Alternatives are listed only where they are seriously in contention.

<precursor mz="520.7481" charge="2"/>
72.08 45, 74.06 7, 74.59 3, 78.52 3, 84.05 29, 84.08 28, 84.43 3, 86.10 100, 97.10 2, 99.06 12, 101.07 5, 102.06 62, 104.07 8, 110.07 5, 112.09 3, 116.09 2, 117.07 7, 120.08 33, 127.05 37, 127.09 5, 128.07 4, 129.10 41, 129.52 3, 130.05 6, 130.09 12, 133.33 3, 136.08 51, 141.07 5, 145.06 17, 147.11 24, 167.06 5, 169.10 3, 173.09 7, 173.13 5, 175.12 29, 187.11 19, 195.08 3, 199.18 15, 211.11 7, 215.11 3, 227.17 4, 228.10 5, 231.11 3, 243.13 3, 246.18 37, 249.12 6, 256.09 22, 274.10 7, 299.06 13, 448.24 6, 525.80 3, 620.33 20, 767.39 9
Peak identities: 147.11 (y1), 246.18 (y2), 448.24 (y4), 620.33 (y6), 767.39 (y7), 145.06 (b2), 274.10 (b3), 129.10 (y1-H2O), 130.09 (y1-NH3), 127.05 (b2-H2O), 256.09 (b3-H2O), 117.07 (a2), 72.08 (Imm-V), 74.06 (Imm-T), 84.05 (Imm-E-H2O), 84.08 (Imm-K-NH3), 102.06 (Imm-E), 120.08 (Imm-F)
Proposed peptides: {"GSEFTASDVK": "confident, 99%"}
Modifications: none; Mass error: -0.5 ppm; Bonds covered: 6 of 9; Order not shown by the fragments: G1-S2, T5-A6, S7-D8

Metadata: The digesting enzyme was trypsin. What were the spectra measured on? Q Exactive Plus. Processing: isotope clusters collapsed and converted to charge 1; other peaks left as measured.